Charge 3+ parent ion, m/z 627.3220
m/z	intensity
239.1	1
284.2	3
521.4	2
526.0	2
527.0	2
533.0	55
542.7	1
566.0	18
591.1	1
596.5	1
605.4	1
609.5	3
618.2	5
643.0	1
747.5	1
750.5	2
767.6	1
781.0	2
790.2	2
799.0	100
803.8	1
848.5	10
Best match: ALVPSGASTGEH(cam)EAVELR
P(correct): 0.25
Also possible: something else (confidence 0.75)
Neutral mass: 1878.944 Da
Interpreted peaks:
y15++ 799.0
y15+++ 533.0
y16++ +V 848.5
y16+++ 566.0
b3 +ALV 284.2

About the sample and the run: The specimen is from Staphylococcus aureus subsp. aureus str. Newman. Sample conditions: strain: Newman; material: cells; medium: chemically defined medium without methionine; treatment: methionine addition after methionine deprivation; dose: 10 mM methionine. Proteolysis was carried out with trypsin. Fragment masses are of low resolution, good to about 0.5 m/z.